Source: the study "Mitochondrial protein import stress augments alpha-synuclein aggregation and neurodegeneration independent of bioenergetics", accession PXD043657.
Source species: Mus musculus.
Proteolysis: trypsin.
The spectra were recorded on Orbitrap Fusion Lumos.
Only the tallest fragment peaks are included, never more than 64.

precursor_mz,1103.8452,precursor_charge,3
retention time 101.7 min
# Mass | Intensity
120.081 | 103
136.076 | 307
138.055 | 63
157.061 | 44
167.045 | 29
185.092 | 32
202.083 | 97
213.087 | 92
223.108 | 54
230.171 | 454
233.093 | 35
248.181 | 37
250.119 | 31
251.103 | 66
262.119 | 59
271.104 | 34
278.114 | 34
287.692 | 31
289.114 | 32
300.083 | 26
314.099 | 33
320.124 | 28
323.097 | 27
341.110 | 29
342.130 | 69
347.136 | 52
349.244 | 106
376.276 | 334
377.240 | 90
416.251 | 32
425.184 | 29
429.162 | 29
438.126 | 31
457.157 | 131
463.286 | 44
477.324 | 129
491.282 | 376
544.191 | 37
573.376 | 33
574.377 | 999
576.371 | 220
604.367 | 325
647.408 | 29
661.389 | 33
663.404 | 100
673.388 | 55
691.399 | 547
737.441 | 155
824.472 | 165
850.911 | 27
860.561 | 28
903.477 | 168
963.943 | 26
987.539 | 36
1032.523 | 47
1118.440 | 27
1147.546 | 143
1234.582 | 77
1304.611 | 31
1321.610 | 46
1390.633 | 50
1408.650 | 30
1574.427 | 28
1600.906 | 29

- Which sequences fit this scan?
  1. [TMT6plex]-FNISPDEDSSSYSSNSDFNYSYPTK[TMT6plex] (0.99)

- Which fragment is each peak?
  120.081 [imm(F)], 136.076 [imm(Y)], 185.092 [internal SP], 202.083 [internal SN], 213.087 [internal PD], 223.108 [internal SY-CO], 230.171 [whole tag], 233.093 [internal SY-H2O], 250.119 [internal NY-CO], 251.103 [internal SY], 262.119 [internal FN], 271.104 [internal SSN-H2O], 278.114 [internal NY], 287.692 [y3++], 289.114 [internal SSN], 342.130 [internal PDE], 349.244 [a1], 376.276 [y1], 377.240 [b1], 425.184 [internal FNY], 429.162 [internal SPDE], 457.157 [internal PDED], 463.286 [a2], 477.324 [y2], 491.282 [b2], 544.191 [internal PDEDS], 574.377 [y3], 576.371 [a3], 604.367 [b3], 663.404 [a4], 673.388 [b4-H2O], 691.399 [b4], 737.441 [y4], 824.472 [y5], 903.477 [b6], 987.539 [y6], 1032.523 [b7], 1147.546 [b8], 1234.582 [b9], 1321.610 [b10], 1390.633 [b11-H2O], 1408.650 [b11]

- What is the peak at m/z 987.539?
  m/z 987.539 is assigned as y6, that is, the last 6 residues (YSYPTK), charge 1+.

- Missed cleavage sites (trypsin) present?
  No missed cleavages.

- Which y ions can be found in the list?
  y1, y2, y3, y4, y5 and y6.